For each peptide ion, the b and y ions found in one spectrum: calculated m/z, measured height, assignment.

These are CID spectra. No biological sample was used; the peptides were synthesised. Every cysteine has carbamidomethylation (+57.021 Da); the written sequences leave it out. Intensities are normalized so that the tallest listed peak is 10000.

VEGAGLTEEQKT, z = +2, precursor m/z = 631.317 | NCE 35
229.118: 2900 "b(2)"
248.160: 1600 "y(2)"
286.140: 1899 "b(3)"
357.177: 1600 "b(4)"
368.180: 600 "y(6)^2"
376.219: 1300 "y(3)"
414.198: 400 "b(5)"
453.232: 100 "y(8)^2"
488.751: 600 "y(9)^2"
505.262: 1600 "y(4)"
517.262: 2900 "y(10)^2"
527.282: 4700 "b(6)"
571.788: 1000 "b(11)^2"
581.783: 2400 "y(11)^2"
735.352: 8501 "y(6)"
757.373: 1600 "b(8)"
848.436: 1300 "y(7)"
886.415: 1700 "b(9)"
905.457: 6699 "y(8)"
976.495: 1000 "y(9)"
1014.474: 5400 "b(10)"
1033.516: 10000 "y(10)"
1142.569: 400 "b(11)"
1162.559: 400 "y(11)"

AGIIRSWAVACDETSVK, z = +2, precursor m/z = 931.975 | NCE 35
333.213: 170 "y(3)"
434.261: 847 "y(4)"
477.780: 170 "b(9)^2"
504.737: 170 "y(9)^2"
511.335: 508 "b(5)"
513.298: 339 "b(10)^2"
540.255: 508 "y(10)^2"
563.304: 2034 "y(5)"
593.313: 339 "b(11)^2"
598.367: 508 "b(6)"
633.295: 339 "y(11)^2"
650.827: 508 "b(12)^2"
678.330: 508 "y(6)"
715.348: 508 "b(13)^2"
754.862: 508 "y(13)^2"
765.872: 339 "b(14)^2"
784.446: 1694 "b(7)"
809.388: 508 "b(15)^2"
811.404: 678 "y(14)^2"
838.361: 1864 "y(7)"
855.484: 2881 "b(8)"
858.922: 678 "b(16)^2"
867.946: 10000 "y(15)^2"
896.457: 1187 "y(16)^2"
909.398: 8643 "y(8)"
954.552: 5254 "b(9)"
1008.467: 1187 "y(9)"
1025.589: 2881 "b(10)"
1079.504: 1187 "y(10)"
1185.620: 1187 "b(11)"
1265.583: 508 "y(11)"
1300.647: 4915 "b(12)"
1352.615: 678 "y(12)"
1429.689: 2542 "b(13)"
1508.716: 170 "y(13)"
1530.737: 1187 "b(14)"
1617.769: 847 "b(15)"
1716.837: 2034 "b(16)"
1734.884: 508 "y(15)"

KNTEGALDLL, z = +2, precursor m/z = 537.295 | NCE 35
243.145: 200 "b(2)"
245.186: 1600 "y(2)"
344.193: 300 "b(3)"
357.693: 400 "b(7)^2"
360.213: 1100 "y(3)"
415.206: 1801 "b(8)^2"
471.748: 10000 "b(9)^2"
473.235: 2900 "b(4)"
530.257: 300 "b(5)"
601.356: 3899 "y(6)"
714.378: 4099 "b(7)"
730.398: 400 "y(7)"
829.405: 7202 "b(8)"
831.446: 600 "y(8)"
942.489: 6201 "b(9)"

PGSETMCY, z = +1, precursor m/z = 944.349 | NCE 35
342.112: 3374 "y(2)"
371.156: 7832 "b(4)"
472.204: 3977 "b(5)"
473.152: 1326 "y(3)"
574.200: 1927 "y(4)"
603.244: 9038 "b(6)"
703.243: 482 "y(5)"
763.275: 10000 "b(7)"
790.275: 1085 "y(6)"
847.296: 723 "y(7)"

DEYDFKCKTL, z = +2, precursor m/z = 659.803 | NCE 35
233.150: 900 "y(2)"
245.077: 1899 "b(2)"
361.245: 400 "y(3)"
399.669: 500 "b(6)^2"
408.140: 700 "b(3)"
456.236: 400 "y(7)^2"
479.684: 100 "b(7)^2"
521.275: 1100 "y(4)"
523.167: 1500 "b(4)"
537.768: 5898 "y(8)^2"
543.732: 700 "b(8)^2"
594.255: 10000 "b(9)^2"
602.289: 2700 "y(9)^2"
649.370: 1200 "y(5)"
670.235: 600 "b(5)"
796.439: 2700 "y(6)"
798.330: 200 "b(6)"
911.466: 2300 "y(7)"
958.361: 700 "b(7)"
1074.529: 1100 "y(8)"
1086.456: 3799 "b(8)"

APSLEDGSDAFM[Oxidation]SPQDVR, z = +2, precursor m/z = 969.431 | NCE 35
274.187: 1250 "y(2)"
369.213: 417 "b(4)"
389.214: 833 "y(3)"
498.256: 1562 "b(5)"
517.273: 208 "y(4)"
613.283: 3645 "b(6)"
614.326: 9062 "y(5)"
663.293: 104 "y(12)^2"
670.304: 521 "b(7)"
701.358: 10000 "y(6)"
720.807: 417 "y(13)^2"
757.336: 833 "b(8)"
785.328: 833 "y(14)^2"
841.870: 729 "y(15)^2"
848.393: 5625 "y(7)"
872.363: 4480 "b(9)"
885.386: 729 "y(16)^2"
933.912: 1459 "y(17)^2"
943.400: 2291 "b(10)"
995.461: 5835 "y(8)"
1066.499: 6772 "y(9)"
1090.469: 1875 "b(11)"
1181.526: 3645 "y(10)"
1237.504: 2605 "b(12)"
1268.558: 1875 "y(11)"
1324.536: 2084 "b(13)"
1325.579: 8125 "y(12)"
1440.606: 4167 "y(13)"
1549.647: 521 "b(15)"
1569.649: 1875 "y(14)"
1664.674: 3020 "b(16)"
1682.733: 208 "y(15)"
1763.743: 1042 "b(17)"
1769.765: 625 "y(16)"

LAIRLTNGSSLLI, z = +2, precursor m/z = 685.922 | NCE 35
245.186: 800 "y(2)"
358.270: 200 "y(3)"
445.302: 200 "y(4)"
454.314: 300 "b(4)"
507.291: 700 "b(10)^2"
532.334: 300 "y(5)"
537.319: 400 "y(10)^2"
563.833: 6499 "b(11)^2"
567.398: 300 "b(5)"
589.356: 600 "y(6)"
593.861: 500 "y(11)^2"
620.375: 10000 "b(12)^2"
629.380: 4600 "y(12)^2"
668.445: 3000 "b(6)"
703.398: 1500 "y(7)"
782.488: 800 "b(7)"
804.446: 200 "y(8)"
839.510: 200 "b(8)"
917.530: 300 "y(9)"
926.542: 900 "b(9)"
1013.574: 1100 "b(10)"
1073.631: 200 "y(10)"
1126.658: 3999 "b(11)"
1239.742: 400 "b(12)"

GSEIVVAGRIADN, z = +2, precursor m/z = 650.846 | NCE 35
248.088: 3401 "y(2)"
274.103: 500 "b(3)"
319.125: 1600 "y(3)"
358.688: 1100 "y(7)^2"
387.187: 800 "b(4)"
408.222: 400 "y(8)^2"
432.209: 3301 "y(4)"
435.246: 600 "b(9)^2"
457.756: 700 "y(9)^2"
486.256: 2900 "b(5)"
491.788: 1600 "b(10)^2"
514.298: 1200 "y(10)^2"
527.306: 2600 "b(11)^2"
578.820: 5400 "y(11)^2"
584.820: 3799 "b(12)^2"
585.324: 6499 "b(6)"
588.310: 3101 "y(5)"
622.336: 1000 "y(12)^2"
645.331: 3301 "y(6)"
656.361: 500 "b(7)"
713.383: 1200 "b(8)"
716.369: 4700 "y(7)"
815.437: 5400 "y(8)"
869.484: 4800 "b(9)"
914.505: 2400 "y(9)"
982.568: 4800 "b(10)"
1027.589: 1300 "y(10)"
1053.605: 10000 "b(11)"
1156.632: 4099 "y(11)"
1168.632: 2000 "b(12)"

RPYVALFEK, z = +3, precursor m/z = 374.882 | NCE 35
147.113: 600 "y(1)"
212.116: 300 "y(3)^2"
254.161: 3701 "b(2)"
258.650: 1100 "b(4)^2"
268.658: 1500 "y(4)^2"
276.155: 300 "y(2)"
294.169: 4299 "b(5)^2"
304.176: 3201 "y(5)^2"
350.711: 4199 "b(6)^2"
353.710: 600 "y(6)^2"
417.224: 2200 "b(3)"
423.224: 3799 "y(3)"
424.245: 1200 "b(7)^2"
435.242: 10000 "y(7)^2"
488.766: 200 "b(8)^2"
516.293: 2600 "b(4)"
536.308: 3000 "y(4)"
587.330: 1700 "b(5)"
607.345: 3201 "y(5)"
700.414: 100 "b(6)"